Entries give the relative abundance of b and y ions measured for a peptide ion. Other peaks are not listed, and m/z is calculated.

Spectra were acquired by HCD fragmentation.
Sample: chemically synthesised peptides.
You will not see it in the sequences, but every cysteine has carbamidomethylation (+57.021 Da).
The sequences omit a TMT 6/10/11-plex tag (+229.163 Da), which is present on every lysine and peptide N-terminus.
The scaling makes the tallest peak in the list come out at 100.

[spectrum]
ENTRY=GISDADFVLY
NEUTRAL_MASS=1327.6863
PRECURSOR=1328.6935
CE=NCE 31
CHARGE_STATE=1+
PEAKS
788.3987  100 b6
935.4672  73 b7
1034.5356  63 b8
602.3347  43 b4
1147.6196  30 b9
400.2757  10 b2
673.3718  10 b5
487.3078  6 b3
287.1917  5 b1

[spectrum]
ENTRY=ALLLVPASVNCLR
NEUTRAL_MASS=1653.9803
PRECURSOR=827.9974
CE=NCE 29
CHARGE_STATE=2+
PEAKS
916.4669  100 y8
739.5280  83 b5
640.4595  51 b4
527.3754  41 b3
1015.5353  31 y9
414.2914  28 b2
1128.6194  27 y10
301.2073  21 b1
1241.7035  18 y11
1354.7875  14 y12
175.1190  7 y1
748.3770  2 y6
907.6178  2 b7
1480.8759  2 b12

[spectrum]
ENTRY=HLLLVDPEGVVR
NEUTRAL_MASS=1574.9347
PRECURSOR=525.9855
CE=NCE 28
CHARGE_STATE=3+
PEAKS
656.3726  100 y6
328.6899  71 y6^2
593.3973  67 b3
353.7443  63 b4^2
297.2023  42 b3^2
460.7920  42 b6^2
480.3132  37 b2
771.3995  37 y7
706.4813  36 b4
430.2773  22 y4
367.2291  15 b1
870.4680  15 y8
920.5767  15 b6
386.2034  13 y7^2
559.3198  12 y5
805.5497  8 b5
240.6602  7 b2^2
403.2785  6 b5^2
983.5520  6 y9
175.1190  3 y1
274.1874  2 y2
373.2558  1 y3
492.2797  1 y9^2

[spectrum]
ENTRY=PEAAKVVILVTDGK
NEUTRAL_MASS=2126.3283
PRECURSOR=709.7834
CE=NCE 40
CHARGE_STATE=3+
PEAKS
577.3709  100 b7^2
433.2972  98 y2
633.9129  72 b8^2
527.8367  65 b6^2
649.3718  50 y4
690.4550  49 b9^2
376.2757  47 y1
478.3025  43 b5^2
748.4402  36 y5
861.5243  35 y6
974.6083  26 y7
456.2656  21 b2
548.3242  21 y3
598.3398  15 b4
739.9892  13 b10^2
1073.6768  13 y8
955.5977  11 b5
1054.6661  10 b6
1153.7345  9 b7
848.0265  8 b12^2
836.5423  7 y12^2
1172.7452  7 y9
1266.8186  7 b8
801.0237  4 y11^2

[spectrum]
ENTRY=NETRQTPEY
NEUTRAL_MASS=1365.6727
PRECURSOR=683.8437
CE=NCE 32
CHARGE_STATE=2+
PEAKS
593.3067  100 b8^2
408.1765  59 y3
894.4316  55 y7
473.2557  42 b2
480.2590  33 b6^2
959.5108  18 b6
365.7059  17 b4^2
1023.4742  17 y8
429.7352  15 b5^2
344.2131  14 b1
730.4045  14 b4
574.3034  10 b3
509.2242  9 y4
793.3839  7 y6
858.4631  5 b5
182.0812  4 y1
311.1237  4 y2

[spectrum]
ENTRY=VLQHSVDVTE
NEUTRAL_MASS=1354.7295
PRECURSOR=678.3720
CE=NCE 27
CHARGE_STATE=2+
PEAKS
504.7874  100 b7^2
554.3217  48 b8^2
604.8455  23 b9^2
397.7397  13 b5^2
707.4402  10 b4
570.3813  8 b3
249.1081  7 y2
447.2740  7 b6^2
1008.5676  7 b7
794.4722  6 b5
893.5406  6 b6
1107.6360  5 b8
148.0604  2 y1
442.3227  2 b2
786.3629  2 y7
329.2386  1 b1
463.2035  1 y4

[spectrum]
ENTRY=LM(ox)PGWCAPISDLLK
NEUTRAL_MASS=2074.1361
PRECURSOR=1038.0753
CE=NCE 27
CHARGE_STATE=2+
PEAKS
490.2897  100 b2
602.4438  60 y3
376.2757  51 y1
343.2543  36 b1
1014.6396  33 y7
1585.8610  26 y12
793.4341  19 y12^2
866.9518  18 y13^2
1061.5110  16 b7
489.3598  15 y2
830.4432  15 b5
1085.6768  14 y8
1473.7068  12 b11
990.4739  11 b6
1245.7074  11 y9
804.5028  10 y5
717.4708  6 y4
644.3639  5 b4
1699.8749  4 b13
1271.6478  3 b9
1358.6798  2 b10
1431.7867  2 y10
1732.8964  2 y13
543.3420  1 y8^2

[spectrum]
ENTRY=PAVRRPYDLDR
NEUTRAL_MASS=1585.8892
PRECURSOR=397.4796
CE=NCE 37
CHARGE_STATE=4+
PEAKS
175.1190  100 y1
395.5628  78 b8^3
403.2299  63 y3
518.2569  47 y4
290.1459  32 y2
471.5998  24 b10^3
327.2230  23 b1
778.3730  21 y6
681.3203  17 y5
270.5151  7 b5^3
592.8405  7 b8^2
389.6901  6 y6^2
357.2205  5 b7^3
467.7407  5 y7^2
535.3270  5 b7^2
653.4296  4 b4
302.8660  3 b6^3
433.2574  3 b9^3

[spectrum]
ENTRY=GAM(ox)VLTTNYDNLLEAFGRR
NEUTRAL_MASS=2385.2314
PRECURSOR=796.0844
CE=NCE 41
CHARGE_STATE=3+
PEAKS
175.1190  100 y1
538.3040  67 y9^2
604.3326  50 b4
358.2288  49 b2
505.2642  46 b3
303.6772  36 y5^2
717.4167  29 b5
287.1917  27 b1
120.0811  24 imm. F
606.3470  20 y5
919.5120  17 b7
735.3896  15 y6
1075.6007  15 y9
848.4737  14 y7
818.4644  13 b6
481.2825  12 y8^2
424.7405  11 y7^2
784.8944  10 y13^2
1033.5549  10 b8
595.8174  9 y10^2
734.3706  9 y12^2
388.2415  8 y3
535.3099  8 y4
268.1586  7 y4^2
941.4945  7 y16^2

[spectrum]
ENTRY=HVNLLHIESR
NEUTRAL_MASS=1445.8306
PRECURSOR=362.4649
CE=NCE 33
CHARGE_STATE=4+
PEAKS
367.2291  100 b1
290.6739  73 b3^2
391.1936  70 y3
262.1510  58 y2
504.2776  55 y4
321.1719  44 y5^2
641.3365  36 y5
184.1182  31 b1^2
347.2159  31 b4^2
580.3405  29 b3
175.1190  27 y1
693.4245  27 b4
806.5086  18 b5
466.2975  14 b2
754.4206  14 y6
377.7140  12 y6^2
491.2774  5 y8^2
233.6524  3 b2^2
252.6425  3 y4^2
403.7579  3 b5^2
472.2874  3 b6^2
434.2560  2 y7^2
315.1940  1 b6^3

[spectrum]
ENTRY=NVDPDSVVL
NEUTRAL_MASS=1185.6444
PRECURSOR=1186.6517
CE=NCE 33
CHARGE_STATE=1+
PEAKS
558.3085  100 b3
770.3882  24 b5
956.4886  16 b7
344.2131  15 b1
443.2816  15 b2
857.4202  14 b6
1055.5570  13 b8
655.3613  3 b4
629.3505  2 y6

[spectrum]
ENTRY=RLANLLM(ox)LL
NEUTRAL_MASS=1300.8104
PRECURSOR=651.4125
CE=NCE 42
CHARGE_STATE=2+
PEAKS
455.8054  100 b6^2
399.2634  74 b5^2
342.7213  43 b4^2
797.5195  29 b5
529.3231  26 b7^2
684.4354  21 b4
910.6036  17 b6
386.2713  15 b1
245.1860  14 y2
132.1019  6 y1
570.3925  3 b3
1057.6389  3 b7
392.2214  2 y3
499.3554  2 b2